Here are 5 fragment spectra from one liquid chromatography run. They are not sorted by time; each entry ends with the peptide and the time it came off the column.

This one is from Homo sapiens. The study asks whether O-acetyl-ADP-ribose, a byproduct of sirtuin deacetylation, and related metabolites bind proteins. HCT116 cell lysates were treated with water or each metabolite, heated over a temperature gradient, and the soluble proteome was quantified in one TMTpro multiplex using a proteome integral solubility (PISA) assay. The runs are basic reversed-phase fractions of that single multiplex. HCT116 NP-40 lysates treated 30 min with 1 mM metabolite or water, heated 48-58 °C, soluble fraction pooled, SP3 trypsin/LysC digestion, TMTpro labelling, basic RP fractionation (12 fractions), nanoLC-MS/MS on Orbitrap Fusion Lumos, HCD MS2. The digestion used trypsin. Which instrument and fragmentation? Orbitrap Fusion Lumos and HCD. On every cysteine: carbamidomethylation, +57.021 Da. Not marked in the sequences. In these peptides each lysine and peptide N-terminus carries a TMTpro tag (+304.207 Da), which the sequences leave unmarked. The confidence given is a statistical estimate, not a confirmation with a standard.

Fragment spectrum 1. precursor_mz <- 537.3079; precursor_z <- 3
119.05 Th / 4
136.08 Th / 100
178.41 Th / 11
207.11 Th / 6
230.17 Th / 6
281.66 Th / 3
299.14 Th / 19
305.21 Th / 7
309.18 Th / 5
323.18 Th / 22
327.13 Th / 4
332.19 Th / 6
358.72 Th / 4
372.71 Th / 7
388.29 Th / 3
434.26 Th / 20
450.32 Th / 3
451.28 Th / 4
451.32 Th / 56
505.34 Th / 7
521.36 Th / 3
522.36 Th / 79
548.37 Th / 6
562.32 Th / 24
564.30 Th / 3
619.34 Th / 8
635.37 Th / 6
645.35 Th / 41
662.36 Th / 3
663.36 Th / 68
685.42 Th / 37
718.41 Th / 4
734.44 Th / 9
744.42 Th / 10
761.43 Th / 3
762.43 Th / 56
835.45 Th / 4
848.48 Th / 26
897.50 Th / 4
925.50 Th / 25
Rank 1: EQTVYYAK [99%]
Peak identities: 451.32 y1 | 522.36 y2 | 685.42 y3 | 848.48 y4 | 434.26 b1 | 562.32 b2 | 663.36 b3 | 762.43 b4 | 925.50 b5 | 645.35 b3-18 | 744.42 b4-18 | 635.37 a3 | 734.44 a4 | 897.50 a5 | 299.14 int(YY-28) | 327.13 int(YY) | 136.08 imm. Y | 305.21 whole tag
Recorded at 18.2 min

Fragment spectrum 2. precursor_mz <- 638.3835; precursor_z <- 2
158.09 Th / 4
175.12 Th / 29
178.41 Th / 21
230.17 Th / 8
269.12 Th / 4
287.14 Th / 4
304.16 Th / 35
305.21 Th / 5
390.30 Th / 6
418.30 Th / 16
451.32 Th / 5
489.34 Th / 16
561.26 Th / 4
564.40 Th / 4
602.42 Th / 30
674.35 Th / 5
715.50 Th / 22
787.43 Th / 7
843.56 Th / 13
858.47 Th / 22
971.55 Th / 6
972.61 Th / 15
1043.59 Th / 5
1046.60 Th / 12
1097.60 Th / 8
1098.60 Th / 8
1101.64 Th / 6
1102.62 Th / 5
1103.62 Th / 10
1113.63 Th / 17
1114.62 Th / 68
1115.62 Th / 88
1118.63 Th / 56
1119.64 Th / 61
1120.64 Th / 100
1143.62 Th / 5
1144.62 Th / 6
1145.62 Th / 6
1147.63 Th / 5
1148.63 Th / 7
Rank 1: LALLQEER [99%]
Peak identities: 175.12 y1 | 304.16 y2 | 561.26 y4 | 674.35 y5 | 787.43 y6 | 858.47 y7 | 418.30 b1 | 489.34 b2 | 602.42 b3 | 715.50 b4 | 843.56 b5 | 972.61 b6 | 1101.64 b7 | 158.09 y1-17 | 287.14 y2-17 | 390.30 a1 | 305.21 whole tag
Recorded at 44.1 min

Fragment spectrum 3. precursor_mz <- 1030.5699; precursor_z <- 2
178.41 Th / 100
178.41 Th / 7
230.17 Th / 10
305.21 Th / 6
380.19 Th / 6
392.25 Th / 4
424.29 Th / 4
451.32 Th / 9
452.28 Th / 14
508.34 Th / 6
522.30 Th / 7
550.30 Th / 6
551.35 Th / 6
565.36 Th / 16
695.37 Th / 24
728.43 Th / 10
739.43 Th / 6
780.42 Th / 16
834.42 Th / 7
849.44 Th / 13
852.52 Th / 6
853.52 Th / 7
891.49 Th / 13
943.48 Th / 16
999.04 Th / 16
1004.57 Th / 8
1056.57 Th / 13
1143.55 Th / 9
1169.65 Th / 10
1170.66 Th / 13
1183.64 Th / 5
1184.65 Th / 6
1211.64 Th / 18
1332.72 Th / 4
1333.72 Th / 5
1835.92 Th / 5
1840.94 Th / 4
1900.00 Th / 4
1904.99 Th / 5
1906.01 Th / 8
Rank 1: FVNDYILYYGGK [99%]
Peak identities: 451.32 y1 | 508.34 y2 | 565.36 y3 | 728.43 y4 | 891.49 y5 | 1004.57 y6 | 452.28 b1 | 551.35 b2 | 780.42 b4 | 943.48 b5 | 1056.57 b6 | 1169.65 b7 | 1332.72 b8 | 424.29 a1 | 305.21 whole tag | 1170.66 b7 isotope | 1333.72 b8 isotope
Recorded at 81.4 min

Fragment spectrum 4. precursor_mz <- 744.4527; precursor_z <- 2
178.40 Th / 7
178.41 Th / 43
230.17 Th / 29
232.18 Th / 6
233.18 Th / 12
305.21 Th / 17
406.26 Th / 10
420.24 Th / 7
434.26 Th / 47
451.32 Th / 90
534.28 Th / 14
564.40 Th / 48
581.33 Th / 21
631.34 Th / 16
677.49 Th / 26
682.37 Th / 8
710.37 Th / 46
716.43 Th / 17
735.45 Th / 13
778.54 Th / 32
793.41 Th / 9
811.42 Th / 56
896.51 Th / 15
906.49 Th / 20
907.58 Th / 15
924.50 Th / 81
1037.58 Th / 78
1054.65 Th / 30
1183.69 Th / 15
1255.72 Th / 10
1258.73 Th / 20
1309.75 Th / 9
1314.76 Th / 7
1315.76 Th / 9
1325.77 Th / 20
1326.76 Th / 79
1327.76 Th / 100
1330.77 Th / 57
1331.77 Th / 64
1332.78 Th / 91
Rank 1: EFETLIK [99%]
Peak identities: 451.32 y1 | 564.40 y2 | 677.49 y3 | 778.54 y4 | 907.58 y5 | 1054.65 y6 | 434.26 b1 | 581.33 b2 | 710.37 b3 | 811.42 b4 | 924.50 b5 | 1037.58 b6 | 793.41 b4-18 | 906.49 b5-18 | 406.26 a1 | 682.37 a3 | 896.51 a5 | 735.45 precursor-18^2 | 305.21 whole tag
Recorded at 57.6 min

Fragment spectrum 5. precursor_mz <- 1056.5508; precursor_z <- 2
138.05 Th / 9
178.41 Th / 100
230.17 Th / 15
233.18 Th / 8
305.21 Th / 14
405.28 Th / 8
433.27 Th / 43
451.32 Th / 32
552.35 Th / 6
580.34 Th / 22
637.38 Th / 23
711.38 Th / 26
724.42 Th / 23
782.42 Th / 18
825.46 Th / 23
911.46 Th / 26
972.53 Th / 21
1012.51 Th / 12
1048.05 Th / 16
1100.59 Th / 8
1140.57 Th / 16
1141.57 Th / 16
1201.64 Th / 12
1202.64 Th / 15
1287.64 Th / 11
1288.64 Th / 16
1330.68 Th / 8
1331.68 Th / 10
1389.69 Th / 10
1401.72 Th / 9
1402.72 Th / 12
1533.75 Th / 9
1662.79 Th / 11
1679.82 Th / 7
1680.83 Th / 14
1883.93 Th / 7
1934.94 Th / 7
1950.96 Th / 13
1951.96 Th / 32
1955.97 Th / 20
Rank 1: QFMAETQFTSGEK [99%]
Peak identities: 451.32 y1 | 637.38 y3 | 724.42 y4 | 825.46 y5 | 972.53 y6 | 1100.59 y7 | 1201.64 y8 | 1330.68 y9 | 1401.72 y10 | 1679.82 y12 | 433.27 b1 | 580.34 b2 | 711.38 b3 | 782.42 b4 | 911.46 b5 | 1012.51 b6 | 1140.57 b7 | 1287.64 b8 | 405.28 a1 | 552.35 a2 | 1048.05 precursor-17^2 | 305.21 whole tag | 1141.57 b7 isotope | 1202.64 y8 isotope | 1288.64 b8 isotope | 1331.68 y9 isotope | 1402.72 y10 isotope
Recorded at 44.1 min